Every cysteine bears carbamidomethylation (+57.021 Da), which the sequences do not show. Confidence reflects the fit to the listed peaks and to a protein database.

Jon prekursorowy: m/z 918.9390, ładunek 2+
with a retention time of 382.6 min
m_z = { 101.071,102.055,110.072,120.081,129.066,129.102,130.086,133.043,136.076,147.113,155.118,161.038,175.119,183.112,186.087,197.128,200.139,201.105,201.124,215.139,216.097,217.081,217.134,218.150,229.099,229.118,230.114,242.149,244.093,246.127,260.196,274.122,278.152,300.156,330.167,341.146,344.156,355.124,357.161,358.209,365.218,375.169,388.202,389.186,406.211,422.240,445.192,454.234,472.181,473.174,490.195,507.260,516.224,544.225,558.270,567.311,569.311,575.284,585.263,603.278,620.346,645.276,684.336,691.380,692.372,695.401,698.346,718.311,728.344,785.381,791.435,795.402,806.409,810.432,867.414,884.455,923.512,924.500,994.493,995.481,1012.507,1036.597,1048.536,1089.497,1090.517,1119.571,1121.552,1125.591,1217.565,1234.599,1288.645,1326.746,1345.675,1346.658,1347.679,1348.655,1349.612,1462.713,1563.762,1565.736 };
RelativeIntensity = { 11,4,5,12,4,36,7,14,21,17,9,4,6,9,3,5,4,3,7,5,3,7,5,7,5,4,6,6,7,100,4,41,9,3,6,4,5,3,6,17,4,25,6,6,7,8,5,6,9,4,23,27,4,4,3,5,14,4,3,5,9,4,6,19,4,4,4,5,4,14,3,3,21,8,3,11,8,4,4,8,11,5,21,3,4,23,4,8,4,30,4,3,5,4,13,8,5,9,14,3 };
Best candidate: CLTDLDAEIDALTQMK
Assignment confidence: 0.99
Other possibilities: none close
Modified residues: only the fixed ones
Molecular formula: C76H129N19O29S2
Calculated monoisotopic mass: 1835.8645 Da
Precursor mass error: -0.6 ppm
Explained intensity: 61%
Measured neutral mass: 1835.863 Da
Stretches of unproven order: C1-L2, E8-I9
Ions assigned: y1 (147.113) | y2 (278.152) | y3 (406.211) | y4 (507.260) | y5 (620.346) | y6 (691.380) | y7 (806.409) | y9 (1048.536) | y10 (1119.571) | y11 (1234.599) | y12 (1347.679) | y13 (1462.713) | y14 (1563.762) | b2 (274.122) | b3 (375.169) | b4 (490.195) | b5 (603.278) | b6 (718.311) | y1-H2O (129.102) | y1-NH3 (130.086) | y3-H2O (388.202) | y3-NH3 (389.186) | y11-NH3 (1217.565) | b3-H2O (357.161) | b4-H2O (472.181) | b5-H2O (585.263) | a1 (133.043) | a2 (246.127) | a5 (575.284) | LT-H2O internal (197.128) | DL-CO internal (201.124) | LT internal (215.139) | TD internal (217.081) | DL internal (229.118) | TQ internal (230.114) | LDA internal (300.156) | LTD internal (330.167) | TDLD internal (445.192) | immonium Q (101.071) | immonium E (102.055)

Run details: Organism: Homo sapiens. Sample details: material: ejaculated spermatozoa. The peptides come from proteins digested with trypsin. Peptides were fragmented with HCD.